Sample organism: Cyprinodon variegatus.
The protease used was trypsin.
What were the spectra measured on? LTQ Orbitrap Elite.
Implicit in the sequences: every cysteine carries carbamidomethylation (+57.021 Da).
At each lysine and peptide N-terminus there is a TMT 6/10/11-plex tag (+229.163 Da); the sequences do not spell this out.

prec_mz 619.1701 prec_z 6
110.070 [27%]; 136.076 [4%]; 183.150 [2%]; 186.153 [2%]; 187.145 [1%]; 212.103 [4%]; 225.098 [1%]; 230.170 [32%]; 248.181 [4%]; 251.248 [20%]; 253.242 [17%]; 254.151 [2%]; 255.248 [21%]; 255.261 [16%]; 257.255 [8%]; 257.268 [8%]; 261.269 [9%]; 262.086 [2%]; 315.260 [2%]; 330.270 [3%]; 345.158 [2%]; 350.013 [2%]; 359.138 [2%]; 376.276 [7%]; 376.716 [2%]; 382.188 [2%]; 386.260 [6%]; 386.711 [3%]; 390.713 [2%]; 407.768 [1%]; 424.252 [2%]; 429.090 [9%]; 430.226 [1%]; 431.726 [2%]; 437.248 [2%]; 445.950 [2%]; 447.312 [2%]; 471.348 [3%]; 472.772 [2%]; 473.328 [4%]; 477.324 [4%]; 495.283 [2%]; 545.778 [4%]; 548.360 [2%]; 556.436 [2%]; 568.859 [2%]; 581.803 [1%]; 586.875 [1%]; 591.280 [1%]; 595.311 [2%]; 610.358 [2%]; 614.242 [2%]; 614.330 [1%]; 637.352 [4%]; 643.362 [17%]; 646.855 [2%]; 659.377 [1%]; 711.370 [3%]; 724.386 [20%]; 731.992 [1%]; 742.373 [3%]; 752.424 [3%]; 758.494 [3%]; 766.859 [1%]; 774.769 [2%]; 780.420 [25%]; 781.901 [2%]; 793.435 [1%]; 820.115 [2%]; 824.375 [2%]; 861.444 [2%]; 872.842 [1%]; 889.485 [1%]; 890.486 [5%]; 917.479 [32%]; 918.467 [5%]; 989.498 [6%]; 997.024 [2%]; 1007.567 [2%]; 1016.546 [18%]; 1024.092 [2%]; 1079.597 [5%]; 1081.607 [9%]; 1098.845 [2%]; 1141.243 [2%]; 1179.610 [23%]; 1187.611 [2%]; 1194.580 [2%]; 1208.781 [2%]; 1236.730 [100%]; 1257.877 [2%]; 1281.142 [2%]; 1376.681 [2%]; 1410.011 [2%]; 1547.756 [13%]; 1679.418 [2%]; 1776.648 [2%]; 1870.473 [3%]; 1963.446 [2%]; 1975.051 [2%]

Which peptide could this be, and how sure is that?
- ALNDHHVYLEGTLLKPNM[Oxidation]VTAGHSCTK (confidence 0.99)

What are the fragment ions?
b6+ = 917.479, tag ion = 230.170, Imm-H = 110.070, b5+ = 780.420, b8+ = 1179.610, y4+ = 724.386, b7+ = 1016.546, b4+ = 643.362, y12+ = 1547.756, y1+ = 376.276, y7+ = 989.498, y6+ = 918.467, y3+ = 637.352, y2+ = 477.324, Imm-Y = 136.076, y8++ = 545.778, b10++ = 711.370, a5+ = 752.424, b5++ = 390.713, b9++ = 646.855, internal-PNM[Oxidation] = 359.138, b12-NH3++ = 781.901, y5+ = 861.444, y9++ = 595.311, a6+ = 889.485